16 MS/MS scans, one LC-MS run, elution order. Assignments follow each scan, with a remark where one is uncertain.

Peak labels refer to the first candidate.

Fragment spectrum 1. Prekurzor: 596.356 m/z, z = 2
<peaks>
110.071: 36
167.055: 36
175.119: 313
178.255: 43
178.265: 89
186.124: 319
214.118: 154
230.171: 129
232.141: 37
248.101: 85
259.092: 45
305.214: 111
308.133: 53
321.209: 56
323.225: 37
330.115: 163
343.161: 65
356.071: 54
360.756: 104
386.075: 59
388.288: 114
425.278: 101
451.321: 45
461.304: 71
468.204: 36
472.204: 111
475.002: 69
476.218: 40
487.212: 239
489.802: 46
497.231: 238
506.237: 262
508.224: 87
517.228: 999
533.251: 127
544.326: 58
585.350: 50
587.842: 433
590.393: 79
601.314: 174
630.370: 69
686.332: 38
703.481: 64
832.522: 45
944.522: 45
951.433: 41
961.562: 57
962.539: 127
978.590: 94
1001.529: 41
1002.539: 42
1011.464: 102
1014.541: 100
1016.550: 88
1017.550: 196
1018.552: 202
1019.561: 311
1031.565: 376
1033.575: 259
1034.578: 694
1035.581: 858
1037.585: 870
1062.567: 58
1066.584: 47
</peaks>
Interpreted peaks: -
Proposed peptide: no confident match

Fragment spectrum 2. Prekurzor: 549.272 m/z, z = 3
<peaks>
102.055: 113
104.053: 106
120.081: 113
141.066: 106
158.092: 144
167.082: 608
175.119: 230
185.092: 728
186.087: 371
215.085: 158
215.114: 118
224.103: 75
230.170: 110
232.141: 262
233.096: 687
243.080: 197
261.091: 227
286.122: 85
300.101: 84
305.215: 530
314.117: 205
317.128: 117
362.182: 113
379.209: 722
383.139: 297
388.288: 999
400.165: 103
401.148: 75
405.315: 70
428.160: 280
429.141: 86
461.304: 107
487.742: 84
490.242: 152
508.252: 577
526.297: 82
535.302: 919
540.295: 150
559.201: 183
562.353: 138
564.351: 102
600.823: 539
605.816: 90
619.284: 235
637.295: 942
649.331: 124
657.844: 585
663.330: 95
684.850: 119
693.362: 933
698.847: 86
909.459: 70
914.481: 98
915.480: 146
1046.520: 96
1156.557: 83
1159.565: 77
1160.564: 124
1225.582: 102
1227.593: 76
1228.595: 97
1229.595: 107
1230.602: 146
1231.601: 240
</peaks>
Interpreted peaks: 175.119 is y1 +R | 232.141 is y2 +G | 379.209 is y3 +F | 508.252 is y4 +E | 637.295 is y5 +E | 535.302 is y6^2+ +K[TMTpro] | 600.823 is y7^2+ +M | 657.844 is y8^2+ +N | 693.362 is y9^2+ +A | 261.091 is b2 +EM | 158.092 is y1-NH3 | 215.114 is y2-NH3 | 362.182 is y3-NH3 | 490.242 is y4-H2O | 619.284 is y5-H2O | 526.297 is y6-H2O^2+ | 649.331 is y8-NH3^2+ | 684.850 is y9-NH3^2+ | 243.080 is b2-H2O | 314.117 is b3-H2O | 428.160 is b4-H2O | 429.141 is b4-NH3 | 559.201 is b5-H2O | 102.055 is a1 | 233.096 is a2 | 186.087 is int AN | 317.128 is int MAN | 562.353 is int K[TMTpro]E | 564.351 is int MK[TMTpro] | 104.053 is M immonium | 120.081 is F immonium | 305.215 is tag ion
Proposed peptide: EMANMK[TMTpro]EEFGR, 0.99

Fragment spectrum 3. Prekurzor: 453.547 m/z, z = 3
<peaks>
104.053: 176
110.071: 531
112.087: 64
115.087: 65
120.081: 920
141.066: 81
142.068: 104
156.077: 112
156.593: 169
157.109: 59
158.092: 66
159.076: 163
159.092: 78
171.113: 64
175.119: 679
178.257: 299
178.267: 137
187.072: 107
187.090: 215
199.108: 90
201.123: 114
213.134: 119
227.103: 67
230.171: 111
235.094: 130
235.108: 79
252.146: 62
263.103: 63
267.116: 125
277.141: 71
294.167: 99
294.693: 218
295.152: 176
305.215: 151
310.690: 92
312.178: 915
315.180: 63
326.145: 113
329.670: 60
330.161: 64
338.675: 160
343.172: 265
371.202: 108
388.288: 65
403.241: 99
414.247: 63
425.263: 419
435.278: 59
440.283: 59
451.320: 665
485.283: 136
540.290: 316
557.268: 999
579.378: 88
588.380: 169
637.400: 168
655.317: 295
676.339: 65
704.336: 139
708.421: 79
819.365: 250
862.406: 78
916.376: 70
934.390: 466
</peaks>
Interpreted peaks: 175.119 is y1 +R | 312.178 is y2 +H | 156.593 is y2^2+ | 425.263 is y3 +I | 213.134 is y3^2+ | 540.290 is y4 +D | 655.317 is y5 +D | 157.109 is y1-H2O | 158.092 is y1-NH3 | 294.167 is y2-H2O | 295.152 is y2-NH3 | 916.376 is b5-H2O | 235.108 is int FD-CO | 263.103 is int FD | 110.071 is H immonium | 112.087 is R-NH3 immonium | 120.081 is F immonium | 305.215 is tag ion
Proposed peptide: [TMTpro]-VDFDDIHR plus a calcium ion in place of two protons (+37.947 Da), site not determined, 0.90

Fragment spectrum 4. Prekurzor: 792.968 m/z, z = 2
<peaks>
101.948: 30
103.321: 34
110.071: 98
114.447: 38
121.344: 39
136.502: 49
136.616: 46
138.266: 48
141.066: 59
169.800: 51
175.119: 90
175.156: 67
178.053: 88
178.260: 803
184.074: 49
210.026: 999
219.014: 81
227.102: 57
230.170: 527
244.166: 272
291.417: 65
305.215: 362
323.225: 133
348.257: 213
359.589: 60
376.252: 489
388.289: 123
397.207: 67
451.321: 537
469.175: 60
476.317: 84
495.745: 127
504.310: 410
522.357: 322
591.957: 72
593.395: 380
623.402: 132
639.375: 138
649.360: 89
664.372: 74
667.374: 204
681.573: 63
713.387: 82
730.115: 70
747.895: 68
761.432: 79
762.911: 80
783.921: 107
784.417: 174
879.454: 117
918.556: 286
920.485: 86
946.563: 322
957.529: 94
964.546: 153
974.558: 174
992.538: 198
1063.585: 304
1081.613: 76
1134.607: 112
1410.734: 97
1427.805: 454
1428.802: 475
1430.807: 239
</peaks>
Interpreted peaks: 451.321 is y1 +K[TMTpro] | 522.357 is y2 +A | 593.395 is y3 +A | 918.556 is y6 +E[Dehydrated]TI | 1081.613 is y7 +Y | 376.252 is b1 +[TMTpro]-A | 504.310 is b2 +Q | 667.374 is b3 +Y | 879.454 is b5 +E[Dehydrated]T | 992.538 is b6 +I | 1063.585 is b7 +A | 1134.607 is b8 +A | 649.360 is b3-H2O | 348.257 is a1 | 476.317 is a2 | 639.375 is a3 | 964.546 is a6 | 397.207 is int E[Dehydrated]TIA | 305.215 is tag ion
Proposed peptide: [TMTpro]-AQYE[Dehydrated]TIAAK[TMTpro], 0.45; [TMTpro]-AQYET[Dehydrated]IAAK[TMTpro], 0.45
The site of the modification is ambiguous.

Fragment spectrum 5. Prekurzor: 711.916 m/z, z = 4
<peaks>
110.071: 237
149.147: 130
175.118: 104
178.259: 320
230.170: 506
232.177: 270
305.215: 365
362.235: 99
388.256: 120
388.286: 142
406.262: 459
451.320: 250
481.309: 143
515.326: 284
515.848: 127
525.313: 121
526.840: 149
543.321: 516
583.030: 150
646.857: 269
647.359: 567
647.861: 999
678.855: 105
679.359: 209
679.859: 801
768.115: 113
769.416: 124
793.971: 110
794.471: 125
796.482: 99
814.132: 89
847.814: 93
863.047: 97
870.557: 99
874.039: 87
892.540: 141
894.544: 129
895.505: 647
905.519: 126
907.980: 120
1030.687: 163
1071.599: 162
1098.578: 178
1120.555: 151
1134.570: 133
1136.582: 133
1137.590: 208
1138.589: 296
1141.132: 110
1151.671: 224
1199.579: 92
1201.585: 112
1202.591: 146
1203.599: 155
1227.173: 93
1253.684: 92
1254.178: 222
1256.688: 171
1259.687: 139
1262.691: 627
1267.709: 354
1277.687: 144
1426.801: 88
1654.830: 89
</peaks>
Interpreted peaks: 451.320 is y1 +K[TMTpro] | 1030.687 is y3 +K[TMTpro]F | 515.848 is y3^2+ | 874.039 is y6^2+ +K[TMTpro]FD[Cation:Na] | 583.030 is y6^3+ | 1151.671 is y11^2+ | 768.115 is y11^3+ | 406.262 is b1 +[TMTpro]-T | 543.321 is b2 +H | 769.416 is b4 +PE | 1098.578 is b7 +TLD | 907.980 is b10^2+ +K[TMTpro]FD[Cation:Na] | 525.313 is b2-H2O | 515.326 is a2 | 110.071 is H immonium | 305.215 is tag ion
Proposed peptide: [TMTpro]-THPETLDK[TMTpro]FDK[TMTpro]FK[TMTpro] and a sodium ion in place of a proton (+21.982 Da), position not fixed by the fragments, 0.90

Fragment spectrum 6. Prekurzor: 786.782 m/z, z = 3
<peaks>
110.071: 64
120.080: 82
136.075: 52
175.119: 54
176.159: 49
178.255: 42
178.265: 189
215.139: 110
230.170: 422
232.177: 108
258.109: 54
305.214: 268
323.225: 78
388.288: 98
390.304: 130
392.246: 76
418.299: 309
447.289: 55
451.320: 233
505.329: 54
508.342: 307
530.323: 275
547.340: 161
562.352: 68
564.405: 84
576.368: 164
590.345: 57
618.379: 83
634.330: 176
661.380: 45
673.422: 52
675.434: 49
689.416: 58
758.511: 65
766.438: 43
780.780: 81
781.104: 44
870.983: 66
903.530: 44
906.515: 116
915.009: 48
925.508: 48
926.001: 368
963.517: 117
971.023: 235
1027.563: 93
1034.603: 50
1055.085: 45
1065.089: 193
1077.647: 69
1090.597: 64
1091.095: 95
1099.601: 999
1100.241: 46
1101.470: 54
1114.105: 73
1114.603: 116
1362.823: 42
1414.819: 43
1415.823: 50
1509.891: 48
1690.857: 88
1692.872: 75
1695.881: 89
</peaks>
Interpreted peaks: 451.320 is y1 +K[TMTpro] | 508.342 is y2 +G | 1077.647 is y4 +K[TMTpro]D[Cation:Na] | 1362.823 is y7 +ATI | 1509.891 is y8 +F | 870.983 is y10^2+ +AC[Carbamidomethyl] | 971.023 is y12^2+ +EA | 418.299 is b1 +[TMTpro]-I | 547.340 is b2 +E | 618.379 is b3 +A | 689.416 is b4 +A | 926.001 is b11^2+ | 530.323 is y4-H2O^2+ | 390.304 is a1 | 780.780 is precursor-H2O^3+ | 781.104 is precursor-NH3^3+ | 120.080 is F immonium | 305.214 is tag ion
Proposed peptide: [TMTpro]-IEAAC[Carbamidomethyl]FATIK[TMTpro]DGK[TMTpro] plus a sodium ion in place of a proton (+21.982 Da), site not determined, 0.90

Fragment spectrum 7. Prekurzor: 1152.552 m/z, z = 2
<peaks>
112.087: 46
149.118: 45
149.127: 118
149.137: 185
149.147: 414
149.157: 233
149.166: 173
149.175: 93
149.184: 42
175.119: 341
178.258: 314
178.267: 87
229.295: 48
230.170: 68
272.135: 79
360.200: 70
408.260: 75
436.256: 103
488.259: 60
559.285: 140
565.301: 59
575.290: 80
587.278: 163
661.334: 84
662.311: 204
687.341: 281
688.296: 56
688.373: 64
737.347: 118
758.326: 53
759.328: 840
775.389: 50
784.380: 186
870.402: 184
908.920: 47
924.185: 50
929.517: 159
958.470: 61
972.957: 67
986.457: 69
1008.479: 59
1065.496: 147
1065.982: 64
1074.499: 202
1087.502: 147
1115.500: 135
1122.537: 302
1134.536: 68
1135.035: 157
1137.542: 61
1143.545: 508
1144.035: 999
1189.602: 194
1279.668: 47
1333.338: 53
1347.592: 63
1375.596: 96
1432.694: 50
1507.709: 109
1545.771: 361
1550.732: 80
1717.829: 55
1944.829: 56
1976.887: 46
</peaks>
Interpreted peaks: 175.119 is y1 +R | 360.200 is y3 +AN | 488.259 is y4 +Q | 575.290 is y5 +S | 688.373 is y6 +L | 929.517 is y8 +IQ | 1189.602 is y10 +ME | 1432.694 is y12 +NE | 1545.771 is y13 +L | 1717.829 is y15 +GD | 436.256 is b1 +[TMTpro]-M | 587.278 is b2 +E[Cation:Na] | 759.328 is b4 +GD | 986.457 is b6 +LN | 1115.500 is b7 +E | 272.135 is y2-NH3 | 408.260 is a1 | 559.285 is a2 | 1087.502 is a7 | 1143.545 is precursor-H2O^2+ | 1144.035 is precursor-NH3^2+ | 112.087 is R-NH3 immonium
Proposed peptide: [TMTpro]-MEGDLNEMEIQLSQANR with a sodium ion in place of a proton (+21.982 Da); the site is not settled, 0.90

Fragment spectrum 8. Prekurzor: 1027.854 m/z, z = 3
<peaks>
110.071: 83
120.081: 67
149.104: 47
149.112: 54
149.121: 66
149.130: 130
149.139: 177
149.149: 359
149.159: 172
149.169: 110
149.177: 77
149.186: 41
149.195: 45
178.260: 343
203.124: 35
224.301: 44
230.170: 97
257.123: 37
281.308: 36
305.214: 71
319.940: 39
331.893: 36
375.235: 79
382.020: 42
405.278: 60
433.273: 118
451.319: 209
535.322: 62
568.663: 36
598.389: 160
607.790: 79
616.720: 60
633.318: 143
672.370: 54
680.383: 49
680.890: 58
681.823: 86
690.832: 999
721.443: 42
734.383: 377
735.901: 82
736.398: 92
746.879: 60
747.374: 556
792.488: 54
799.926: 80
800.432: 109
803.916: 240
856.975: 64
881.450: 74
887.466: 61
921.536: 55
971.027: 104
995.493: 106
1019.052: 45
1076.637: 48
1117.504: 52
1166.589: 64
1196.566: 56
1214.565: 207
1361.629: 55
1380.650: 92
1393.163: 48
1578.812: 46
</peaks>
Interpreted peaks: 451.319 is y1 +K[TMTpro] | 598.389 is y2 +F | 887.466 is y4 +C[Carbamidomethyl]E | 1117.504 is y6 +DD | 1214.565 is y7 +P | 607.790 is y7^2+ | 1361.629 is y8 +F | 633.318 is b9^2+ | 1380.650 is b10 +D | 690.832 is b10^2+ | 747.374 is b11^2+ +L | 803.916 is b12^2+ +I | 1196.566 is y7-H2O | 681.823 is b10-H2O^2+ | 120.081 is F immonium | 305.214 is tag ion
Proposed peptide: [TMTpro]-DRTSGTVEDDLIIFPDDC[Carbamidomethyl]EFK[TMTpro] selected as M+1, 0.99

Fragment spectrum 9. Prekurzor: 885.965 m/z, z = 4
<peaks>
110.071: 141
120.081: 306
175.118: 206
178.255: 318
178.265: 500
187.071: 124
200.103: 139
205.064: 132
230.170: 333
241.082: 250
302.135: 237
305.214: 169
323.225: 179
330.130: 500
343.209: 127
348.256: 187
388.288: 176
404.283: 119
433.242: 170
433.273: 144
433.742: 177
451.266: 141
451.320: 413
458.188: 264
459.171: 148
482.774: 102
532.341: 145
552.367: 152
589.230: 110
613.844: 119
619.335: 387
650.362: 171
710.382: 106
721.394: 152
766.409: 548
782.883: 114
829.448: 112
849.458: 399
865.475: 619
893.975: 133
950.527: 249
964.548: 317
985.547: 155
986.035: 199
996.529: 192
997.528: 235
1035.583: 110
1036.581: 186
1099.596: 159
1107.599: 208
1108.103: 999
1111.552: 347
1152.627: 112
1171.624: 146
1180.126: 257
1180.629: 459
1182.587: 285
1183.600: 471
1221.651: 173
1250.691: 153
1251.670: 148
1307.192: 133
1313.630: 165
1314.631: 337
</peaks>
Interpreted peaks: 175.118 is y1 +R | 343.209 is y3 +PA | 829.448 is y16^2+ | 893.975 is y17^2+ +Q[Deamidated] | 950.527 is y18^2+ +L | 986.035 is y19^2+ +A | 1108.103 is y21^2+ +PF | 1180.126 is y23^2+ +GS | 433.273 is b1 +[TMTpro]-Q | 619.335 is b3 +GE | 766.409 is b4 +F | 865.475 is b5 +V | 964.548 is b6 +V | 1035.583 is b7 +A | 1099.596 is y21-NH3^2+ | 1171.624 is y23-NH3^2+ | 120.081 is F immonium | 305.214 is tag ion | 1180.629 is y23^2+ isotope
Proposed peptide: [TMTpro]-QGEFVVAM[Oxidation]GSPFALQ[Deamidated]NTITSGIVSSAQRPAR, 0.65; [TMTpro]-QGEFVVAM[Oxidation]GSPFALQN[Deamidated]TITSGIVSSAQRPAR, 0.15; [TMTpro]-QGEFVVAM[Oxidation]GSPFALQNTITSGIVSSAQ[Deamidated]RPAR, 0.05; something else, 0.15
The site of the modification is ambiguous.

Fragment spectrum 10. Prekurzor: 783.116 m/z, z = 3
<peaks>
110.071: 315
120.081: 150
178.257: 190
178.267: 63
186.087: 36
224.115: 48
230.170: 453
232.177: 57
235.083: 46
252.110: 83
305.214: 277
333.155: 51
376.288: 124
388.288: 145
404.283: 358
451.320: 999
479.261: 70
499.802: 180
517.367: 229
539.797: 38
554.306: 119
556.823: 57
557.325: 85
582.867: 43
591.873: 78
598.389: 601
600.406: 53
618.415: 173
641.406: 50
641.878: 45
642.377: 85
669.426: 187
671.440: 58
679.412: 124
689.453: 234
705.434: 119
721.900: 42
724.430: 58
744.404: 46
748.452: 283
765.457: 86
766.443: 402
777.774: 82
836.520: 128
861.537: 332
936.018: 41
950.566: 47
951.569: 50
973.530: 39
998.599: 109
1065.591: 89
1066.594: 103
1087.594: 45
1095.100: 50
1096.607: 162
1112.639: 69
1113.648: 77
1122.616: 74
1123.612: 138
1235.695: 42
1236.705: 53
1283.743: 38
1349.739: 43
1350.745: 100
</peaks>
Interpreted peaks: 451.320 is y1 +K[TMTpro] | 748.452 is y4 +D[Dehydrated]SL | 861.537 is y5 +L | 998.599 is y6 +H | 499.802 is y6^2+ | 1112.639 is y7 +N | 556.823 is y7^2+ | 641.878 is y9^2+ +GL | 404.283 is b1 +[TMTpro]-V | 517.367 is b2 +I | 618.415 is b3 +T | 689.453 is b4 +A | 836.520 is b5 +F | 950.566 is b6 +N | 1065.591 is b7 +D | 1122.616 is b8 +G | 1235.695 is b9 +L | 1349.739 is b10 +N | 600.406 is b3-H2O | 671.440 is b4-H2O | 376.288 is a1 | 224.115 is int NH-CO | 252.110 is int NH | 333.155 is int AFN | 110.071 is H immonium | 120.081 is F immonium | 305.214 is tag ion | 951.569 is b6 isotope | 1066.594 is b7 isotope | 1113.648 is y7 isotope | 1236.705 is b9 isotope
Proposed peptide: [TMTpro]-VITAFNDGLNHLD[Dehydrated]SLK[TMTpro], 0.55; [TMTpro]-VITAFNDGLNHLDS[Dehydrated]LK[TMTpro], 0.35
The site of the modification is ambiguous.

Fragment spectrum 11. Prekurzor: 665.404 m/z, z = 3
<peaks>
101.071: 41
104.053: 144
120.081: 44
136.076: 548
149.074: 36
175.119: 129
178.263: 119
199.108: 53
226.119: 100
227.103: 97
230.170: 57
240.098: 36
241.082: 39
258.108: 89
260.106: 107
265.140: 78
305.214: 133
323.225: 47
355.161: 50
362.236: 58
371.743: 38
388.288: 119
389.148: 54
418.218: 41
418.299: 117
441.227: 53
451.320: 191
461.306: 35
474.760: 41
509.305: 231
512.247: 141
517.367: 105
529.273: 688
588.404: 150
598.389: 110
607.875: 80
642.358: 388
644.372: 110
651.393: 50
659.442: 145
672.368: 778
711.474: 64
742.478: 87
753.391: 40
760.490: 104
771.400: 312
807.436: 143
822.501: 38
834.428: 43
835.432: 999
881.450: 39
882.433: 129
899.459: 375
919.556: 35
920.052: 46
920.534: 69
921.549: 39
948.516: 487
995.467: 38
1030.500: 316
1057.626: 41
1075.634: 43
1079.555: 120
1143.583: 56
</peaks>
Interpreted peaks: -
Proposed peptide: not identified

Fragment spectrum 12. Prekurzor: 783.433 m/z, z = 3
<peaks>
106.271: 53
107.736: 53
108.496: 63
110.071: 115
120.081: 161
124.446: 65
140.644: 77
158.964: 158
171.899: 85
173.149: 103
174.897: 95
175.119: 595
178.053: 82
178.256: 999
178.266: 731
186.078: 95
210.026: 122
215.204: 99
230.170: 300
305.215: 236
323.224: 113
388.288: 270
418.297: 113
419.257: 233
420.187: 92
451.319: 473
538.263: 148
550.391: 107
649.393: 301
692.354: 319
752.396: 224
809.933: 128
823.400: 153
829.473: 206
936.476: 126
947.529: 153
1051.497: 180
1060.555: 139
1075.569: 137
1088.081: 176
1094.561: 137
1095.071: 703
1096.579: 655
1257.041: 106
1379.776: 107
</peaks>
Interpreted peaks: 175.119 is y1 +R | 538.263 is y4 +TFN[Deamidated] | 752.396 is y6 +TL | 649.393 is y8^2+ +K[TMTpro]L | 419.257 is b1 +[TMTpro]-N | 692.354 is b4 +ASD | 823.400 is b5 +M | 936.476 is b6 +I | 1051.497 is b7 +D | 420.187 is y3-NH3 | 947.529 is b12-H2O^2+ | 120.081 is F immonium | 305.215 is tag ion
Proposed peptide: [TMTpro]-NASDMIDK[TMTpro]LTLTFN[Deamidated]R, 0.98

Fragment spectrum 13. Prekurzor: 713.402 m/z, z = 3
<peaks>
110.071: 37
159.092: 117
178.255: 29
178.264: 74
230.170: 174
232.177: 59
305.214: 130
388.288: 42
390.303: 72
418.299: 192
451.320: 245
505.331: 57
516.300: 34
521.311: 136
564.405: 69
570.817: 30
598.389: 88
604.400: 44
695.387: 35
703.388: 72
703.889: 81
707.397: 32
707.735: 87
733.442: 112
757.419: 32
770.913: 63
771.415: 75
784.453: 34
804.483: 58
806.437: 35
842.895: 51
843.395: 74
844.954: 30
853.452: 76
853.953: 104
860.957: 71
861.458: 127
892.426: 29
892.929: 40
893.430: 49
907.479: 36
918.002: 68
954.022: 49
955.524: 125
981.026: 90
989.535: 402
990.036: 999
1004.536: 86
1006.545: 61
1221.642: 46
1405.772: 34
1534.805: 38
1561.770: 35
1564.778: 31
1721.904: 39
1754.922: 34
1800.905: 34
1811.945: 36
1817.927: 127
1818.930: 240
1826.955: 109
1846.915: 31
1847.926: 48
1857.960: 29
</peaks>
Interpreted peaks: 451.320 is y1 +K[TMTpro] | 598.389 is y2 +F | 806.437 is y4 +GE[Cation:Na] | 907.479 is y5 +T | 1221.642 is y8 +NSL | 1405.772 is y10 +AL | 703.388 is y10^2+ | 1534.805 is y11 +E | 860.957 is y13^2+ +SV | 418.299 is b1 +[TMTpro]-L | 505.331 is b2 +S | 604.400 is b3 +V | 733.442 is b4 +E | 804.483 is b5 +A | 390.303 is a1 | 707.397 is precursor-H2O^3+ | 707.735 is precursor-NH3^3+ | 305.214 is tag ion | 703.889 is y10^2+ isotope | 861.458 is y13^2+ isotope
Proposed peptide: [TMTpro]-LSVEALNSLTGEFK[TMTpro], carrying a sodium ion in place of a proton (+21.982 Da) at an undetermined site, 0.90

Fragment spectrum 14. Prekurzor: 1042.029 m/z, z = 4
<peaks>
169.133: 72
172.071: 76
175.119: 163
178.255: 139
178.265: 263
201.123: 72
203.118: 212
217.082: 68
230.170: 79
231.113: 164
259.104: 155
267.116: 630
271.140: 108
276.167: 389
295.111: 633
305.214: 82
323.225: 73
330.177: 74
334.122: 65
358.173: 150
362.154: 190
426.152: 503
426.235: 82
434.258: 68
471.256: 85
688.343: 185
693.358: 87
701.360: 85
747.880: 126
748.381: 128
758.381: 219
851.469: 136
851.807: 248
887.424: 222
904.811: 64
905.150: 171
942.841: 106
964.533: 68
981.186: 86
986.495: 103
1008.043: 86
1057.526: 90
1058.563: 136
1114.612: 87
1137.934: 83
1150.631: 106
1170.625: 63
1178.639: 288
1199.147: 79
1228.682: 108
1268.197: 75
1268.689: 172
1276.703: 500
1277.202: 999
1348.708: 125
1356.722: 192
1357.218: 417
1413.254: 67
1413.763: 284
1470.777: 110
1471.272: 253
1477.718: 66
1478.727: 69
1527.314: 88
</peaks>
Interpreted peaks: 175.119 is y1 +R | 276.167 is y2 +T | 688.343 is y5 +PWE | 747.880 is y12^2+ | 1114.612 is y16^2+ | 1178.639 is y18^2+ +GA | 1276.703 is y20^2+ +PV | 851.469 is y20^3+ | 1356.722 is y21^2+ +C[Carbamidomethyl] | 904.811 is y21^3+ | 1413.254 is y22^2+ +I | 1470.777 is y23^2+ +D | 1527.314 is y24^2+ +I | 295.111 is b2 +M[Oxidation]F | 426.152 is b3 +M | 1477.718 is y12-NH3 | 1268.197 is y20-NH3^2+ | 231.113 is b2-CH4SO | 362.154 is b3-CH4SO | 267.116 is a2 | 259.104 is int SGN | 271.140 is int GNV | 358.173 is int SGNV | 305.214 is tag ion | 748.381 is y12^2+ isotope | 851.807 is y20^3+ isotope | 905.150 is y21^3+ isotope | 1268.689 is y20-NH3^2+ isotope | 1277.202 is y20^2+ isotope | 1357.218 is y21^2+ isotope | 1471.272 is y23^2+ isotope | 1478.727 is y12-NH3 isotope
Proposed peptide: M[Oxidation]FMSELSGNVIDIC[Carbamidomethyl]PVGALTSK[TMTpro]PYAFTARPWETR, 0.85; something else, 0.15

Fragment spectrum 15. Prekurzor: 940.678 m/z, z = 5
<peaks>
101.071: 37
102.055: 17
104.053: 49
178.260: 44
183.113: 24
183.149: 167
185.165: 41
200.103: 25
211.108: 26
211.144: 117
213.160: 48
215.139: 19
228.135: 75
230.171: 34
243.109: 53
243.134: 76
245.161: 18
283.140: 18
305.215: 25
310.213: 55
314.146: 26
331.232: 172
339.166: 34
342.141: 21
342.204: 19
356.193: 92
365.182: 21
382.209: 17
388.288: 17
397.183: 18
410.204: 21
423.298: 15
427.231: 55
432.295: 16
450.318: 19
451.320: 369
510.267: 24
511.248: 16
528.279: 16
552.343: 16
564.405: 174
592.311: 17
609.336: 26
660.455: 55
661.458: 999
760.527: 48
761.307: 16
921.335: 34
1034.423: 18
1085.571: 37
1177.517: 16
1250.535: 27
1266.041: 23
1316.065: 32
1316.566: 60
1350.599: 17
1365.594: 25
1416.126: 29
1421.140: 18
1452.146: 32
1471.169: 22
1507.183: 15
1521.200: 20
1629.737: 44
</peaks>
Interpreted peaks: 451.320 is y1 +K[TMTpro] | 564.405 is y2 +L | 661.458 is y3 +P | 331.232 is y3^2+ | 760.527 is y4 +V | 228.135 is b2 +LN | 356.193 is b3 +Q | 427.231 is b4 +A | 528.279 is b5 +T | 1085.571 is b10 | 211.108 is b2-NH3 | 339.166 is b3-NH3 | 410.204 is b4-NH3 | 510.267 is b5-H2O | 511.248 is b5-NH3 | 609.336 is b6-H2O | 183.149 is int PI-CO | 185.165 is int IV-CO | 200.103 is int QA | 211.144 is int PI | 213.160 is int IV | 215.139 is int EI-CO | 243.109 is int NQ | 243.134 is int EI | 310.213 is int PIV | 314.146 is int NQA | 342.204 is int VLE | 423.298 is int PIVL | 552.343 is int PIVLE | 101.071 is Q immonium | 102.055 is E immonium | 104.053 is M immonium | 305.215 is tag ion
Proposed peptide: LNQATVTSNRPGLFYGQC[Carbamidomethyl]SEIC[Carbamidomethyl]GSNHSFMPIVLEMVPLK[TMTpro], 0.60; something else, 0.40

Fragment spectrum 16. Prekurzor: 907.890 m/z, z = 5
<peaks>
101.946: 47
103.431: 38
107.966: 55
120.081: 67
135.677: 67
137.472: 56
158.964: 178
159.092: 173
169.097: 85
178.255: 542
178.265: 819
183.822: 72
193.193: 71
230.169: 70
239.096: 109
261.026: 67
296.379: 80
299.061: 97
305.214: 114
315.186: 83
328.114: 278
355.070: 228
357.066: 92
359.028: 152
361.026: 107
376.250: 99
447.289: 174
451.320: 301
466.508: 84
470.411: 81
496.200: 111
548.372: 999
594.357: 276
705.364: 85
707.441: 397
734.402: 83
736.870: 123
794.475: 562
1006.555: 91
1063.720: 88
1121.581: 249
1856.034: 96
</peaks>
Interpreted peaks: 451.320 is y1 +K[TMTpro] | 548.372 is y2 +P | 376.250 is b1 +[TMTpro]-A | 447.289 is b2 +A | 594.357 is b3 +F | 707.441 is b4 +L | 794.475 is b5 +S | 1006.555 is b7 +PD | 1121.581 is b8 +D | 169.097 is int PA | 328.114 is int PDD | 496.200 is int PDDPA | 734.402 is int ADDK[TMTpro] | 120.081 is F immonium | 159.092 is W immonium | 305.214 is tag ion
Proposed peptide: [TMTpro]-AAFLSPDDPAVWAGLMAAC[Carbamidomethyl]HADDK[TMTpro]LALLNNTQPK[TMTpro] selected as M+1, 0.85; something else, 0.15

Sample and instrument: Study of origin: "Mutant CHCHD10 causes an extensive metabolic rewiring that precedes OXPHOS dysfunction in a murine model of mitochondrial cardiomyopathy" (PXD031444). Sample species: Mus musculus. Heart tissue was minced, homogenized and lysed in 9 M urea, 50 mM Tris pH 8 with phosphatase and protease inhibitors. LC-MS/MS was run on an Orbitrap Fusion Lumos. Sample details: material: heart. Enzyme: trypsin. Mass spectrometer: Orbitrap Fusion Lumos. Fragmentation method: HCD.